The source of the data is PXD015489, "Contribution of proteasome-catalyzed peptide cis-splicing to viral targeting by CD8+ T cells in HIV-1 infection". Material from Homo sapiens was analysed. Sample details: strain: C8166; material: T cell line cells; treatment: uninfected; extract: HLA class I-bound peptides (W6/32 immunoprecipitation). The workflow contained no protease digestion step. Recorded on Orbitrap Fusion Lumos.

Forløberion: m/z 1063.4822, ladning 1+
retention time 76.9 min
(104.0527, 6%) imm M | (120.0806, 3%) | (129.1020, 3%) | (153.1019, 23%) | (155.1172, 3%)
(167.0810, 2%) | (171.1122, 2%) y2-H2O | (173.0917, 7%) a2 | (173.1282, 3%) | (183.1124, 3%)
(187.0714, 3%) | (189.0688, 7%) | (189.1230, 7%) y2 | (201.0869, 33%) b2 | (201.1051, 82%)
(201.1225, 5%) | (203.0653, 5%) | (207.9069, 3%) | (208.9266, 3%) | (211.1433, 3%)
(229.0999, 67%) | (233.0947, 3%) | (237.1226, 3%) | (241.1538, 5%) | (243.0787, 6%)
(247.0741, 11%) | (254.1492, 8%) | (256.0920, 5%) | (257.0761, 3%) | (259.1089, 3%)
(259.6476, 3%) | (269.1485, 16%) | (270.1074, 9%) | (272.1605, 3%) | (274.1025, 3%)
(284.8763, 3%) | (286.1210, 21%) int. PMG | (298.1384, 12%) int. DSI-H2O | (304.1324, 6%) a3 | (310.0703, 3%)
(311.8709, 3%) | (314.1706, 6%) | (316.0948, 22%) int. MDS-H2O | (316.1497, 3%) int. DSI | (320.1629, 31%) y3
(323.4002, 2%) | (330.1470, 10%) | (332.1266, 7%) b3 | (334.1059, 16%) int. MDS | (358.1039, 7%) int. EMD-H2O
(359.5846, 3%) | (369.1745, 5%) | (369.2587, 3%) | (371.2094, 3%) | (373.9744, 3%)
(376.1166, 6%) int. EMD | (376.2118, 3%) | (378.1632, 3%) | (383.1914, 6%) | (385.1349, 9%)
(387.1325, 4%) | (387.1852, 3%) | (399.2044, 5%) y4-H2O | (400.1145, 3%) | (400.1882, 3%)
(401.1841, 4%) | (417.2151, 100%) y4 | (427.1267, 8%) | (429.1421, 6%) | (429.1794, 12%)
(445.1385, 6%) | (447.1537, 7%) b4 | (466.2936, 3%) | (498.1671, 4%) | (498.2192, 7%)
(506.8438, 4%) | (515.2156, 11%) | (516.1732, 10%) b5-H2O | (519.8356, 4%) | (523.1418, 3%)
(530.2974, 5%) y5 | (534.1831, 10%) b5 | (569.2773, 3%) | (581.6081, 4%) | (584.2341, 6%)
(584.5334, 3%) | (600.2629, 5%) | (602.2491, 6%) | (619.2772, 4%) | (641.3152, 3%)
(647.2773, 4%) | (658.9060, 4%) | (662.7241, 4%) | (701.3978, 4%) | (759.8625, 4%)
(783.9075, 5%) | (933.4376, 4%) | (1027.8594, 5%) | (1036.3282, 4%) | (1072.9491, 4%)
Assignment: AEMDSIPMGL (confidence 99%)
Monoisotopic mass: 1062.4726 Da; Cleavages seen: 7 of 9; Protein: ATP-dependent RNA helicase DHX8 (DHX8, Q14562); Protein's organism: Homo sapiens; Stretches of unproven order: A1-E2, G9-L10